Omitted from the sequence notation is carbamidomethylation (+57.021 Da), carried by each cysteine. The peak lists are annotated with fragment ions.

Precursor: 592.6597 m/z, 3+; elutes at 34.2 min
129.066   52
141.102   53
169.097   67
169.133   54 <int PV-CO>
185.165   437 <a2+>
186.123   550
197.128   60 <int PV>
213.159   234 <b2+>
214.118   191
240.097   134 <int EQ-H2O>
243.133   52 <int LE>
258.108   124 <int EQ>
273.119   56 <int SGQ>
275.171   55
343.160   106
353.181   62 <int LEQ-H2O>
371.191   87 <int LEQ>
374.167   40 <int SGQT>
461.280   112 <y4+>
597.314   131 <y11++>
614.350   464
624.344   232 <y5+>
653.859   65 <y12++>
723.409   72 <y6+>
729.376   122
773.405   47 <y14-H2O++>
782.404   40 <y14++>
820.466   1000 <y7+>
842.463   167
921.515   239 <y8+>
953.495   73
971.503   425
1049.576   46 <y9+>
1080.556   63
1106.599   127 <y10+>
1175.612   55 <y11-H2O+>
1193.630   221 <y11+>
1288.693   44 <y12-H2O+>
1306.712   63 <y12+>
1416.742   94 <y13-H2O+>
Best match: VLEQLSGQTPVYSKAR (prob. 99%)
Modified residues: none
Elemental formula: C78H130N22O25
Theoretical neutral mass: 1774.9577 Da
Mass error: -0.3 ppm
Matched intensity: 62%
Cleavages seen: 10 of 15
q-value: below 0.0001
Species: Sordaria macrospora
Order taken from the database: V1-L2, E3-Q4, S13-R16

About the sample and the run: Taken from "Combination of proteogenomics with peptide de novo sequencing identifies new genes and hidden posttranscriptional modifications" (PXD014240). The biological material was derived from Sordaria macrospora. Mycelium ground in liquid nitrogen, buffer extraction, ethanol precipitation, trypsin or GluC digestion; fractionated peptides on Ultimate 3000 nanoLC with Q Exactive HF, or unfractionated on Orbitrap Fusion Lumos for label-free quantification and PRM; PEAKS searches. Experimental condition: strain: R19027 (wild type); genotype: wild type; genome: PRJNA391581; material: mycelium; time: 7 days; medium: BMM liquid medium; method: trypsin digestion, pH 8. Protease: trypsin.